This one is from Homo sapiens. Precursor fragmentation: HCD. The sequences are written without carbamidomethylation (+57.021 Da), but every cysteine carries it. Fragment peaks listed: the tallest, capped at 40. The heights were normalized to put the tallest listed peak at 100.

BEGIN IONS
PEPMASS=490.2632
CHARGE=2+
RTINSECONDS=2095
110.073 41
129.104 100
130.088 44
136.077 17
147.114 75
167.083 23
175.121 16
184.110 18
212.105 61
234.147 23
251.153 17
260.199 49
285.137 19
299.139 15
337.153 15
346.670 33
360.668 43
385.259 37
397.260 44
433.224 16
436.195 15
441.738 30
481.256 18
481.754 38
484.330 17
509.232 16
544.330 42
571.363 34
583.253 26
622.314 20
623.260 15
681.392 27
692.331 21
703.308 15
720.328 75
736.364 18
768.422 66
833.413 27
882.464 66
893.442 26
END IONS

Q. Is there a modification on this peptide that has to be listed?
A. None to report.

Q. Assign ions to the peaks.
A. 147.114 -> y1+; 260.199 -> y2+; 397.260 -> y3+; 544.330 -> y4+; 681.392 -> y5+; 768.422 -> y6+; 882.464 -> y7+; 441.738 -> y7++; 212.105 -> b2+; 299.139 -> b3+; 436.195 -> b4+; 720.328 -> b6+; 360.668 -> b6++; 833.413 -> b7+; 129.104 -> y1-H2O+; 130.088 -> y1-NH3+; 433.224 -> y7-NH3++; 703.308 -> b6-NH3+; 184.110 -> a2+; 692.331 -> a6+; 481.256 -> prec-H2O++; 481.754 -> prec-NH3++; 251.153 -> HI internal; 285.137 -> HF internal; 509.232 -> SHFH internal; 110.073 -> H immonium

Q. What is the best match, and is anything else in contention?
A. PNSHFHIK (confidence 99%)

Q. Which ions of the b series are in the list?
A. b2, b3, b4, b6 and b7.